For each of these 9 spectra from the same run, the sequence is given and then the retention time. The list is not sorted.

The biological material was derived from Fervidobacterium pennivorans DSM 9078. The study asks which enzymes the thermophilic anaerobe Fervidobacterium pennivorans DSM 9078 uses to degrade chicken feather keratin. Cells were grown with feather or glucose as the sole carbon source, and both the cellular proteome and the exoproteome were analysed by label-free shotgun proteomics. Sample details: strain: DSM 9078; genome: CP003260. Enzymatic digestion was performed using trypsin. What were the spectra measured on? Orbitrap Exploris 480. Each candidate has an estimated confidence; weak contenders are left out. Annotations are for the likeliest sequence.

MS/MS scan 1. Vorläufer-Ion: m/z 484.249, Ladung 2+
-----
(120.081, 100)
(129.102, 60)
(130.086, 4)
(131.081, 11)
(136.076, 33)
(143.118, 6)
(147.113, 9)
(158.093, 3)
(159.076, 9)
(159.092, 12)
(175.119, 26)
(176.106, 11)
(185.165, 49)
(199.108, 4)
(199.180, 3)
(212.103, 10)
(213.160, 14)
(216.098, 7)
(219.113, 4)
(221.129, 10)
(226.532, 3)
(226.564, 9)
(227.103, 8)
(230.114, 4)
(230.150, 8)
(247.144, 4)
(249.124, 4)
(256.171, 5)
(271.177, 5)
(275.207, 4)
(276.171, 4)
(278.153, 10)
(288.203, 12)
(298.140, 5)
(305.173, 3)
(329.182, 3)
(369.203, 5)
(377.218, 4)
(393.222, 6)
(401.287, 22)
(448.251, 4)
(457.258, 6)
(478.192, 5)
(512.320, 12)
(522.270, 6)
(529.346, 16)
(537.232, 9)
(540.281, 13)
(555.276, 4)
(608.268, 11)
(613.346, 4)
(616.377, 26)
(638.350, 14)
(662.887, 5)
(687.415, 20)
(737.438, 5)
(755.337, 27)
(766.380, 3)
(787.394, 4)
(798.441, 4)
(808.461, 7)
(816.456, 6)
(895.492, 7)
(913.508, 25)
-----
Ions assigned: 147.113 [y1]; 278.153 [y2]; 537.232 [y5]; 608.268 [y6]; 755.337 [y7]; 213.160 [b2]; 129.102 [y1-H2O]; 130.086 [y1-NH3]; 185.165 [a2]; 216.098 [AGS internal]; 120.081 [F immonium]
Peptide: VIFAGSDMK
Match confidence: 0.99
Close rivals: none
Likely co-fragmented peptide: FTKYPEASQIIR, 3+, precursor 484.93. Ions: 175.119 [y1]; 249.124 [b2]; 288.203 [y2]; 377.218 [b3]; 401.287 [y3]; 529.346 [y4]; 540.281 [b4]; 616.377 [y5]; 687.415 [y6]; 766.380 [b6]; 816.456 [y7]; 913.508 [y8]
Elution time: 42.7 minutes

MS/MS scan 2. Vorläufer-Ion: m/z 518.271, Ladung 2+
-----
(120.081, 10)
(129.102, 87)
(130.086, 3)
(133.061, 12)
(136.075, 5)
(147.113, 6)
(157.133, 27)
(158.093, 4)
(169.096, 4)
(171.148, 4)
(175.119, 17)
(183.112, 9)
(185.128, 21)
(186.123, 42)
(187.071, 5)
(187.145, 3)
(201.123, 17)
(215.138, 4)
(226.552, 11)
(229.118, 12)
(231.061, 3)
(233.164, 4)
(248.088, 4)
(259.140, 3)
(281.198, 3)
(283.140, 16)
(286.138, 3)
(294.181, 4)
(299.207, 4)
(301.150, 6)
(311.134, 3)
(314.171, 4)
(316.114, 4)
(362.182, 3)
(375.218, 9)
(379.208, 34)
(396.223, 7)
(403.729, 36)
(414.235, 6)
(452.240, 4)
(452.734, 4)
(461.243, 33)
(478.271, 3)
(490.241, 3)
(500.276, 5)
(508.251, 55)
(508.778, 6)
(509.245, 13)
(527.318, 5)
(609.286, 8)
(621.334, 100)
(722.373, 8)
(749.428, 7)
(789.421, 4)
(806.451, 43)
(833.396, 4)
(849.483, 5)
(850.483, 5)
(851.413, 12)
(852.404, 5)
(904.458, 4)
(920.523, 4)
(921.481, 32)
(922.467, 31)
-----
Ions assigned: 147.113 [y1]; 294.181 [y2]; 609.286 [y5]; 722.373 [y6]; 851.413 [y7]; 185.128 [b2]; 314.171 [b3]; 129.102 [y1-H2O]; 130.086 [y1-NH3]; 157.133 [a2]; 120.081 [F immonium]
Peptide: IAELGEEFK
Match confidence: 0.99
Close rivals: none
Elution time: 51.0 minutes

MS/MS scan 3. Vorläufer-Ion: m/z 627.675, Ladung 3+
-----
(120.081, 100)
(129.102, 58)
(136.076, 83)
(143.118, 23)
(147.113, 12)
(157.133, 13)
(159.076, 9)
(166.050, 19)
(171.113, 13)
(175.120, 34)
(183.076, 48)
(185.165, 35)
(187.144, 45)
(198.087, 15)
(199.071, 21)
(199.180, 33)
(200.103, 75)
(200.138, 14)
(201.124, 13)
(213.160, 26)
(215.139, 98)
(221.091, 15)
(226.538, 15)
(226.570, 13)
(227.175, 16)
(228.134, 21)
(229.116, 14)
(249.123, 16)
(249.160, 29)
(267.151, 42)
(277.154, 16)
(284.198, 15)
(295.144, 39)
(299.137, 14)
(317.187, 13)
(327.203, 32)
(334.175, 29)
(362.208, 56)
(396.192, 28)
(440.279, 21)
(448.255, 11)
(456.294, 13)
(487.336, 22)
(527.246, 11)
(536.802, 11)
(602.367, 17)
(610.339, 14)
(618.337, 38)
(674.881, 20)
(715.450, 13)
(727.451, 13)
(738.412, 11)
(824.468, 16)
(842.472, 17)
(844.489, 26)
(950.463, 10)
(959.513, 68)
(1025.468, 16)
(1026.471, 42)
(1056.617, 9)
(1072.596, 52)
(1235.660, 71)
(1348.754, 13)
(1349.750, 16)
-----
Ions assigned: 175.120 [y1]; 487.336 [y4]; 602.367 [y5]; 715.450 [y6]; 844.489 [y7]; 959.513 [y8]; 1072.596 [y9]; 536.802 [y9++]; 1235.660 [y10]; 618.337 [y10++]; 1348.754 [y11]; 674.881 [y11++]; 200.103 [b2]; 183.076 [b2-NH3]; 284.198 [GII internal]; 334.175 [YGI internal]; 136.076 [Y immonium]; 1349.750 [y11 iso1]
Peptide: AQYGIIYIDEIDKIAR
Match confidence: 0.99
Close rivals: none
Elution time: 84.4 minutes

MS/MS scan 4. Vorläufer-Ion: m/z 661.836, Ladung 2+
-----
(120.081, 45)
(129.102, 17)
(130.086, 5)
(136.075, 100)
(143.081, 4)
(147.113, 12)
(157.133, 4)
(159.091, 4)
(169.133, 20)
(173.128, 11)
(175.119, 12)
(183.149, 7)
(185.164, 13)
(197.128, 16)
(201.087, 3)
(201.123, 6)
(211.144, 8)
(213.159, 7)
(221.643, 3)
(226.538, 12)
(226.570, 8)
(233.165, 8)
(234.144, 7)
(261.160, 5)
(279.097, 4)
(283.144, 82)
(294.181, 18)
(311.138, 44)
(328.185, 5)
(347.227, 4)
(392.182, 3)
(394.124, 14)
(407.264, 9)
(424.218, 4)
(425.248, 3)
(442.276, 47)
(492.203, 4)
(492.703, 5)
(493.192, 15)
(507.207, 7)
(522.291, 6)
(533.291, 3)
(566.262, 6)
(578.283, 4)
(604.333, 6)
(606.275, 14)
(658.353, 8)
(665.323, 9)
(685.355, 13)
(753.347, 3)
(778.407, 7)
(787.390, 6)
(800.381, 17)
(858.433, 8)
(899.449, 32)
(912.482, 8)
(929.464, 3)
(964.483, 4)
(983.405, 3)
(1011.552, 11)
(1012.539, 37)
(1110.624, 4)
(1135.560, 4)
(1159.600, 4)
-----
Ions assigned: 147.113 [y1]; 294.181 [y2]; 407.264 [y3]; 522.291 [y4]; 685.355 [y5]; 800.381 [y6]; 899.449 [y7]; 1012.539 [y8]; 1159.600 [y9]; 311.138 [b2]; 424.218 [b3]; 129.102 [y1-H2O]; 130.086 [y1-NH3]; 392.182 [y6-NH3++]; 283.144 [a2]; 185.164 [IV-CO internal]; 213.159 [IV internal]; 233.165 [FI-CO internal]; 261.160 [FI internal]; 279.097 [DY internal]; 328.185 [IVD internal]; 394.124 [DYD internal]; 493.192 [VDYD internal]; 507.207 [DYDI internal]; 120.081 [F immonium]; 136.075 [Y immonium]
Peptide: YFIVDYDIFK
Match confidence: 0.99
Close rivals: none
Likely co-fragmented peptide: IPVVGDFFVISK, 2+, precursor 660.88. Ions: 211.144 [b2]; 234.144 [y2]; 347.227 [y3]; 912.482 [y8]; 1011.552 [y9]; 1110.624 [y10]
Elution time: 96.5 minutes

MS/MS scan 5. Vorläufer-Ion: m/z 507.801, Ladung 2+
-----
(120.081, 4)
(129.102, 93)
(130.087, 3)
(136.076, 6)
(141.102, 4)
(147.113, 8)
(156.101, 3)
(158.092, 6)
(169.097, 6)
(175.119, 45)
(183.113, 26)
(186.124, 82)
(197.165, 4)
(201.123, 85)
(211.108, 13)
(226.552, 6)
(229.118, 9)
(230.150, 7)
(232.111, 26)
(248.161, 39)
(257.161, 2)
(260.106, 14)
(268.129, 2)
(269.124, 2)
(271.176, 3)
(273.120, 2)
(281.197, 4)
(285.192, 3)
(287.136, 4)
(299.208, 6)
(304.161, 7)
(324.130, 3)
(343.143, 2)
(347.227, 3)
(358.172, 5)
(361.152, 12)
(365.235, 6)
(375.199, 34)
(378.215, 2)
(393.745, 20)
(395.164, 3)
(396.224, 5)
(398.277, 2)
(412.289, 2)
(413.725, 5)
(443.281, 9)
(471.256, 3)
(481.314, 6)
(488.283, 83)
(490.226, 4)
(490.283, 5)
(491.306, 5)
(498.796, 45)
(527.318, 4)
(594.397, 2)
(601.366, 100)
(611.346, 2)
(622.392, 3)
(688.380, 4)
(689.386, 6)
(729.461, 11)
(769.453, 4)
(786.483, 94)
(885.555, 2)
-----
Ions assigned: 175.119 [y1]; 304.161 [y2]; 375.199 [y3]; 488.283 [y4]; 601.366 [y5]; 729.461 [y6]; 365.235 [y6++]; 786.483 [y7]; 393.745 [y7++]; 885.555 [y8]; 443.281 [y8++]; 229.118 [b2]; 527.318 [b5]; 158.092 [y1-NH3]; 287.136 [y2-NH3]; 358.172 [y3-NH3]; 471.256 [y4-NH3]; 769.453 [y7-NH3]; 211.108 [b2-H2O]; 268.129 [b3-H2O]; 396.224 [b4-H2O]; 622.392 [b6-H2O]; 201.123 [a2]; 498.796 [precursor-H2O++]; 186.124 [GK internal]; 285.192 [VGK internal]; 299.208 [GKI internal]; 398.277 [VGKI internal]; 412.289 [GKII internal]
Peptide: EVGKIIAER
Match confidence: 0.99
Close rivals: none
Elution time: 23.0 minutes

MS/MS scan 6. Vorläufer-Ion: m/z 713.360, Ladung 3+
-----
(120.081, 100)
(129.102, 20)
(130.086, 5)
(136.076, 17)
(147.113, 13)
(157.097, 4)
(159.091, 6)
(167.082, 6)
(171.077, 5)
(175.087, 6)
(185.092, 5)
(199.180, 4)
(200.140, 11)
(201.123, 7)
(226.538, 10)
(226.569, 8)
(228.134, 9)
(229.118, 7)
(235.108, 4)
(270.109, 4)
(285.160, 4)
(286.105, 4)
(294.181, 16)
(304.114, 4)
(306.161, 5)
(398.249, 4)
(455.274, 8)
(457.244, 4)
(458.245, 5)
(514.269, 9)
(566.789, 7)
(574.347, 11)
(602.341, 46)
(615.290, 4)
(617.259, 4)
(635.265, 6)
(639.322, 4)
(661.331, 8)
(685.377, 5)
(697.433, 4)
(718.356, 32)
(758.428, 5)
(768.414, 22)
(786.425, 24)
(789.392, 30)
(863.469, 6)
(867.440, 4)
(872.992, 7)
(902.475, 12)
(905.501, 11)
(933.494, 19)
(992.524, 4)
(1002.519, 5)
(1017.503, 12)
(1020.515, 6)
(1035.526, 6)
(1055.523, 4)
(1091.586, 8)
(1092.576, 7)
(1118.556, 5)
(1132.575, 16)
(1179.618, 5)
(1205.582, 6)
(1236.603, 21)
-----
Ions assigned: 147.113 [y1]; 294.181 [y2]; 457.244 [y3]; 514.269 [y4]; 661.331 [y5]; 718.356 [y6]; 789.392 [y7]; 902.475 [y8]; 1017.503 [y9]; 1118.556 [y10]; 1205.582 [y11]; 398.249 [b3]; 455.274 [b4]; 602.341 [b5]; 786.425 [b7]; 933.494 [b8]; 1236.603 [b11]; 129.102 [y1-H2O]; 130.086 [y1-NH3]; 768.414 [b7-H2O]; 458.245 [b8-H2O++]; 1002.519 [b9-H2O]; 574.347 [a5]; 758.428 [a7]; 905.501 [a8]; 157.097 [PS-CO internal]; 167.082 [PS-H2O internal]; 185.092 [PS internal]; 201.123 [DL-CO internal]; 229.118 [DL internal]; 235.108 [SF internal]; 286.105 [STD-H2O internal]; 304.114 [STD internal]; 635.265 [PSFSTD internal]; 120.081 [F immonium]; 136.076 [Y immonium]
Peptide: RLQGFPSFSTDLAGFGYFK
Match confidence: 0.99
Close rivals: none
Elution time: 94.6 minutes

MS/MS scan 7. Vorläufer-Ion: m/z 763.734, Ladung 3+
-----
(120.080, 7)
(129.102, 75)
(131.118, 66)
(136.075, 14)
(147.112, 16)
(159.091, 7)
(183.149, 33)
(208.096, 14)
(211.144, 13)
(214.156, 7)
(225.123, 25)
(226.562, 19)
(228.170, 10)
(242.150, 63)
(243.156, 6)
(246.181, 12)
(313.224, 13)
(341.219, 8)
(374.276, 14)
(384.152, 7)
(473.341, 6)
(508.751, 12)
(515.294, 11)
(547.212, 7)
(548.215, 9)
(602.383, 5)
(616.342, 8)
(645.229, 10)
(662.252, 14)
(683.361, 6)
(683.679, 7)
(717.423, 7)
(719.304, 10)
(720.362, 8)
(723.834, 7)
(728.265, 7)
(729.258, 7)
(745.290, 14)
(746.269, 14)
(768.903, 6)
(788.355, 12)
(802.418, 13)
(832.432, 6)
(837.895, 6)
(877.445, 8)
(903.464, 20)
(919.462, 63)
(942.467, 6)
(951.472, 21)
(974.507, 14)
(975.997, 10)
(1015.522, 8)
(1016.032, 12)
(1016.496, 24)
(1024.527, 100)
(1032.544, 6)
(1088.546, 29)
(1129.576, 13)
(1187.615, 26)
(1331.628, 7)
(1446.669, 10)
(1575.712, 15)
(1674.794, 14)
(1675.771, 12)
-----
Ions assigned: 147.112 [y1]; 246.181 [y2]; 374.276 [y3]; 473.341 [y4]; 602.383 [y5]; 717.423 [y6]; 832.432 [y7]; 919.462 [y8]; 1032.544 [y9]; 768.903 [y13++]; 975.997 [y16++]; 1024.527 [y17++]; 1088.546 [y18++]; 242.150 [b2]; 129.102 [y1-H2O]; 228.170 [y2-H2O]; 1015.522 [y9-NH3]; 225.123 [b2-NH3]; 720.362 [b12-H2O++]; 214.156 [a2]; 183.149 [PI-CO internal]; 211.144 [PI internal]; 136.075 [Y immonium]; 159.091 [W immonium]
Peptide: LQPIWDRYNAISDDEVKVK
Match confidence: 0.99
Close rivals: none
Elution time: 64.4 minutes

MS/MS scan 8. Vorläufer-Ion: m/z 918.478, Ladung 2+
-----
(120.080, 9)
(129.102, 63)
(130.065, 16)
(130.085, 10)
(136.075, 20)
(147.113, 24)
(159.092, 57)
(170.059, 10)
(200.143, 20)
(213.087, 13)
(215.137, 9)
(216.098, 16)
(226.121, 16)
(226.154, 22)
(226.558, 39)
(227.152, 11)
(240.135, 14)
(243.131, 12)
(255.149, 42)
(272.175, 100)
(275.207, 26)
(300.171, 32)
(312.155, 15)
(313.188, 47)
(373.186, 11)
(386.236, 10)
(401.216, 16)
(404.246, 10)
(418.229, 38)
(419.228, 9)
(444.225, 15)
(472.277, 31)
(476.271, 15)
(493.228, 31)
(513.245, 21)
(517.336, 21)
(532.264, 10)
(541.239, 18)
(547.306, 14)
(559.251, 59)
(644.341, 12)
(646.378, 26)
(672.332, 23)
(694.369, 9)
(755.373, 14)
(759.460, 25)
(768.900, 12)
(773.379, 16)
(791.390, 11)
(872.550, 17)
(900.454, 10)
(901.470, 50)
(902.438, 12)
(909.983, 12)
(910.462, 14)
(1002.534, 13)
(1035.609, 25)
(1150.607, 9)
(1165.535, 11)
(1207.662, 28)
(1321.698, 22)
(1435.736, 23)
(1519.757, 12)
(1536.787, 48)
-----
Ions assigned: 147.113 [y1]; 275.207 [y2]; 404.246 [y3]; 517.336 [y4]; 646.378 [y5]; 759.460 [y6]; 872.550 [y7]; 1035.609 [y8]; 1207.662 [y10]; 1321.698 [y11]; 1435.736 [y12]; 1536.787 [y13]; 768.900 [y13++]; 300.171 [b2]; 401.216 [b3]; 129.102 [y1-H2O]; 130.085 [y1-NH3]; 386.236 [y3-H2O]; 1519.757 [y13-NH3]; 272.175 [a2]; 215.137 [LT internal]; 216.098 [TN internal]; 136.075 [Y immonium]; 159.092 [W immonium]
Peptide: WLTNNGDYLLELEKK
Match confidence: 0.99
Close rivals: none
Elution time: 74.9 minutes

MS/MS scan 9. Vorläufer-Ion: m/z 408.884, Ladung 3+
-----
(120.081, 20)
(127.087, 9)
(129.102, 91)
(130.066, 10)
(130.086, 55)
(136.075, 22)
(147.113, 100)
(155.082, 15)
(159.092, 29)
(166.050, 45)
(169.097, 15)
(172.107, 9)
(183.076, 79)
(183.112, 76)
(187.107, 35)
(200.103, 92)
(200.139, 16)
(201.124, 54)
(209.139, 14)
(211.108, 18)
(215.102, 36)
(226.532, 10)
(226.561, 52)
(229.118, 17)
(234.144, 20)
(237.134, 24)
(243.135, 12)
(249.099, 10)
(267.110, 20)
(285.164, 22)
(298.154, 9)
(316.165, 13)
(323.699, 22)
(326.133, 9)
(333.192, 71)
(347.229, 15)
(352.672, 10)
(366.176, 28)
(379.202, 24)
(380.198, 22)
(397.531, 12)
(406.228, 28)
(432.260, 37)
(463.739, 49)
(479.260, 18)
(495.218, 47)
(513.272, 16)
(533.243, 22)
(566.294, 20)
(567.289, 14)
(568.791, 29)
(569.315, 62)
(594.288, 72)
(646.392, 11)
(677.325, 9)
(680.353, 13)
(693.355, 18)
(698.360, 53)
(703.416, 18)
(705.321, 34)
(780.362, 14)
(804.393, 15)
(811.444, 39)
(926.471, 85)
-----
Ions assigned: 147.113 [y1]; 333.192 [y2]; 432.260 [y3]; 569.315 [y4]; 285.164 [y4++]; 698.360 [y5]; 811.444 [y6]; 406.228 [y6++]; 926.471 [y7]; 463.739 [y7++]; 513.272 [y8++]; 200.103 [b2]; 129.102 [y1-H2O]; 130.086 [y1-NH3]; 316.165 [y2-NH3]; 680.353 [y5-H2O]; 568.791 [y9-NH3++]; 183.076 [b2-NH3]; 172.107 [a2]; 187.107 [VD-CO internal]; 201.124 [DL-CO internal]; 209.139 [HV-CO internal]; 215.102 [VD internal]; 229.118 [DL internal]; 237.134 [HV internal]; 243.135 [LE internal]; 249.099 [EH-H2O internal]; 267.110 [EH internal]; 366.176 [EHV internal]; 479.260 [LEHV internal]; 495.218 [DLEH internal]; 159.092 [W immonium]
Peptide: AQVDLEHVWK
Match confidence: 0.99
Close rivals: none
Elution time: 52.4 minutes